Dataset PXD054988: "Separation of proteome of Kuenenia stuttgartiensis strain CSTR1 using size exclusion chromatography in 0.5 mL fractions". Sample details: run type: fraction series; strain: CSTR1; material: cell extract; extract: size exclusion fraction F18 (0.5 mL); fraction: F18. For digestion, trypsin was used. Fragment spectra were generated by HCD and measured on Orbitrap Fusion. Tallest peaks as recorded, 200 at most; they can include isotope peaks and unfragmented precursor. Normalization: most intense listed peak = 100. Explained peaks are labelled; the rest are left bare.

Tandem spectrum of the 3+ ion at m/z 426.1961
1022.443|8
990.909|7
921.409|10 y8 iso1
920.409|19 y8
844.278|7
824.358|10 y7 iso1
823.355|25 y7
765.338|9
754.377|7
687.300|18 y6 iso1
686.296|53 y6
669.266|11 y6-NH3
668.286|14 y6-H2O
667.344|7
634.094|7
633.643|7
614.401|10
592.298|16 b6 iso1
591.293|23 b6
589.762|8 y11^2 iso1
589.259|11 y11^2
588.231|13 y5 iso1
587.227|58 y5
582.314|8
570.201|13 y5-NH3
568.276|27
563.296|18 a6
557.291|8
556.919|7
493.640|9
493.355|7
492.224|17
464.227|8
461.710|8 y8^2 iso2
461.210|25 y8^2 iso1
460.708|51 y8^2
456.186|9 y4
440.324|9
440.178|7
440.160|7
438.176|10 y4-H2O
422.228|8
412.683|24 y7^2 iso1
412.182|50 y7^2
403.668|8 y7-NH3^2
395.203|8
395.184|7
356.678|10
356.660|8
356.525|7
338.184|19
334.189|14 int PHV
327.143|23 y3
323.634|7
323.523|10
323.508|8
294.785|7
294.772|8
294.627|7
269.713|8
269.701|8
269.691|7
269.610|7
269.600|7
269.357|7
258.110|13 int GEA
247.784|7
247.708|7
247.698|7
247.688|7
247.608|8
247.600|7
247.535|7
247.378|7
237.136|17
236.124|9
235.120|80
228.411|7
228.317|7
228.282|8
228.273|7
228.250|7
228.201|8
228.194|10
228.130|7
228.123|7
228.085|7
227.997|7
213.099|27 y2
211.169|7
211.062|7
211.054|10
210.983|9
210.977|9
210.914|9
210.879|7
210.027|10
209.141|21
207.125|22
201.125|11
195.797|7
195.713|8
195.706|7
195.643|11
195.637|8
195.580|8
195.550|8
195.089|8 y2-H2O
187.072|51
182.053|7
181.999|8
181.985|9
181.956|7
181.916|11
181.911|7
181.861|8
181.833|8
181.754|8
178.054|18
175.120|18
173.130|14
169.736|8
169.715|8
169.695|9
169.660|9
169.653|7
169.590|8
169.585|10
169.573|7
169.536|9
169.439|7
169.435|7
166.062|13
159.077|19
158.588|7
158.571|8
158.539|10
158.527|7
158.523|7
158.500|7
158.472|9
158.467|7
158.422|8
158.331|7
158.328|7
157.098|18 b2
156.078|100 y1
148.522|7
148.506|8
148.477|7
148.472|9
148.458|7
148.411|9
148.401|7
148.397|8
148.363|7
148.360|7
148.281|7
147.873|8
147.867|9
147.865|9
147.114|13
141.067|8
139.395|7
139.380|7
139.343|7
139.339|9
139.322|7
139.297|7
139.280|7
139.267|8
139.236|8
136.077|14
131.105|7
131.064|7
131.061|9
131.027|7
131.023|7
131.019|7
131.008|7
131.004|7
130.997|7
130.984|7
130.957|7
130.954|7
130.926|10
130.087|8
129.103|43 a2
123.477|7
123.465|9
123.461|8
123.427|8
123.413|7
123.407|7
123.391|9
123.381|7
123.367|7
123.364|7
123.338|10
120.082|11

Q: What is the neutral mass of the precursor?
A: 1275.566 Da [(m/z − 1.00728) × 3].

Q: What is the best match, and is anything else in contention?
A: VGEAPHVMENGH
Certainty: 99%

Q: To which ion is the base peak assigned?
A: At m/z 156.078 the ion is y1, which denotes the last residue (H), charge 1+.

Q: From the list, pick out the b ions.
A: b2 and b6.